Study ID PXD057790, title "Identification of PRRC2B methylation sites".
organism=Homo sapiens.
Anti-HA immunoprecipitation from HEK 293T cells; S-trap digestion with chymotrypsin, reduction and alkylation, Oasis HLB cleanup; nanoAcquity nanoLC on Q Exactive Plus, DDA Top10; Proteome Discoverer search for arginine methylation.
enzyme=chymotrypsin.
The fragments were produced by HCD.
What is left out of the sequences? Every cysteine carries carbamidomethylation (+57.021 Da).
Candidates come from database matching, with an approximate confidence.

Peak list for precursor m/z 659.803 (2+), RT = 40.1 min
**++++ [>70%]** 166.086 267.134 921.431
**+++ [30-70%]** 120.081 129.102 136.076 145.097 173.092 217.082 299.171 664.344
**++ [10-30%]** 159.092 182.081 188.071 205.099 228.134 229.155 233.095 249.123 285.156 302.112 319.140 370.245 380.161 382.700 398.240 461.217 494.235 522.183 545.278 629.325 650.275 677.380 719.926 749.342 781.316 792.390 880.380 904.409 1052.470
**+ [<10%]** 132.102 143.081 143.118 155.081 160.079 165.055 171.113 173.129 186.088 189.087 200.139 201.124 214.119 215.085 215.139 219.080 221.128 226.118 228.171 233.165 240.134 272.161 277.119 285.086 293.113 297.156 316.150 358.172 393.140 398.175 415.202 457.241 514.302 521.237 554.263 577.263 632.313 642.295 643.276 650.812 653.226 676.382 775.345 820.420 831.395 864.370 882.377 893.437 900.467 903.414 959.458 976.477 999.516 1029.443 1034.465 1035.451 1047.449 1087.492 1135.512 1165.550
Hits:
- TAVKNDYEMTF - almost certain, 99%
Formula: C58H87N13O20S
Protein match: Replication protein A 70 kDa DNA-binding subunit (RPA1, P27694)
Protein positions: 270-280
Protein's organism: Homo sapiens
Measured neutral mass: 1317.591 Da
Stretches of unproven order: T1-A2, K4-N5
Fragment annotation: 120.081 -> imm F; 136.076 -> imm Y; 143.118 -> int. AV-CO; 145.097 -> a2; 155.081 -> b2-H2O; 166.086 -> y1; 171.113 -> int. AV; 173.092 -> b2; 205.099 -> int. MT-CO; 215.085 -> int. MT-H2O; 228.171 -> int. VK; 233.095 -> int. MT; 249.123 -> y2-H2O; 267.134 -> y2; 272.161 -> b3; 293.113 -> int. YE; 358.172 -> int. KND; 380.161 -> y3-H2O; 393.140 -> int. NDY; 398.175 -> y3; 457.241 -> int. VKND; 461.217 -> b8(2+); 514.302 -> b5; 521.237 -> int. KNDY; 522.183 -> int. NDYE; 577.263 -> b10(2+); 629.325 -> b6; 792.390 -> b7; 893.437 -> a8; 903.414 -> b8-H2O; 904.409 -> b8-NH3; 921.431 -> b8; 1029.443 -> y8-H2O; 1034.465 -> b9-H2O; 1035.451 -> b9-NH3; 1047.449 -> y8; 1052.470 -> b9; 1135.512 -> b10-H2O